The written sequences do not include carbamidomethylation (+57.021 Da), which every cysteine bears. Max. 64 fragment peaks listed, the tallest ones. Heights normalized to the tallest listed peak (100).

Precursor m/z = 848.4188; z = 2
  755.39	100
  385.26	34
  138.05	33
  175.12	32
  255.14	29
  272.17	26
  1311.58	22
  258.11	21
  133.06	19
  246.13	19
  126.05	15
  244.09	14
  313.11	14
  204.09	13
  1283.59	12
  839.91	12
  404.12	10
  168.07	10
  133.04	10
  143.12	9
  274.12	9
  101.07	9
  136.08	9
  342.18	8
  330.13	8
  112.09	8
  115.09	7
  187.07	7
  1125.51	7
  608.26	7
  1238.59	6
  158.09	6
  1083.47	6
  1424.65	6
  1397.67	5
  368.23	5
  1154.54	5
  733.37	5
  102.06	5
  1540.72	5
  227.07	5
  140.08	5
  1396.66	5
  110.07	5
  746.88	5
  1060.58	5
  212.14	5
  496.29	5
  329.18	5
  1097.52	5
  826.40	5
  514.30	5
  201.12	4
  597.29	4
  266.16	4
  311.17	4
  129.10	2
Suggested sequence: ADAVQEATFQVELPR plus a sodium ion in place of a proton (+21.982 Da), site not determined
Match probability: 90%
Protein: Inter alpha-trypsin inhibitor, heavy chain 4 (Itih4, A6X935); Taxon: Mus musculus
Labelled peaks: 101.07 = imm(Q) | 102.06 = imm(E) | 112.09 = imm(R-NH3) | 158.09 = y(1)-NH3 | 175.12 = y(1) | 187.07 = b(2) | 255.14 = y(2)-NH3 | 258.11 = b(3) | 272.17 = y(2) | 368.23 = y(3)-NH3 | 385.26 = y(3) | 496.29 = y(4)-H2O | 514.30 = y(4) | 755.39 = y(13) 2+ | 839.91 = precursor-NH3 2+ | 1060.58 = y(9) | 1083.47 = b(10) | 1283.59 = a(12) | 1311.58 = b(12) | 1396.66 = a(13) | 1397.67 = a(13) iso1 | 1424.65 = b(13)

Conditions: Sample from Mus musculus. The sample: strain: CD1; material: plasma; extract: heparin-bound fraction; health: normal pancreas. Digestion was done with trypsin. Measurements were performed with Q Exactive as the instrument.